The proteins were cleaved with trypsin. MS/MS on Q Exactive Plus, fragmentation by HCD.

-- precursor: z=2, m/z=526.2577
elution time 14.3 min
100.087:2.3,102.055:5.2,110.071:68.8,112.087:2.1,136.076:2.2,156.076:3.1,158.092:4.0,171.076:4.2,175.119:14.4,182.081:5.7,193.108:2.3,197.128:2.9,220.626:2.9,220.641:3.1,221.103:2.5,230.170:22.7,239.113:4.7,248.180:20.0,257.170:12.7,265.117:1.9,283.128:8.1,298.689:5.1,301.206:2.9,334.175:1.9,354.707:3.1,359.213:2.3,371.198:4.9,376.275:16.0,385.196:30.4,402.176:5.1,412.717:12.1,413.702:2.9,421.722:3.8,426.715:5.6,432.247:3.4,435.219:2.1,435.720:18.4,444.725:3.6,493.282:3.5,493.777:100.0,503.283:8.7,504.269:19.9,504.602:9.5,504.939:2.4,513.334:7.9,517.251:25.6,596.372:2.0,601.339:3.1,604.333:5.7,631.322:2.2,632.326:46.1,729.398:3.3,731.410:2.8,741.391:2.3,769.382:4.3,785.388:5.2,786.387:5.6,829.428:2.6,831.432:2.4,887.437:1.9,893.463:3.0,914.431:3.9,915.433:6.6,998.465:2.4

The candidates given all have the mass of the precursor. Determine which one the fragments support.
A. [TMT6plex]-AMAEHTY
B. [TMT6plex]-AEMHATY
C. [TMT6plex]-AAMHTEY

A. Matched ions (b and y): 9 for A, 6 for B and 6 for C.

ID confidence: 98%
Fragment annotation:
- 182.081: y1 +Y
- 283.128: y2 +T
- 301.206: b1 +[TMT6plex]-A
- 432.247: b2 +M
- 503.283: b3 +A
- 632.326: b4 +E
- 769.382: b5 +H
- 385.196: b5++
- 435.720: b6++ +T
- 265.117: y2-H2O
- 402.176: y3-H2O
- 426.715: b6-H2O++
- 604.333: a4
- 741.391: a5
- 517.251: parent-H2O++
- 102.055: E immonium
- 110.071: H immonium
- 136.076: Y immonium
- 230.170: intact tag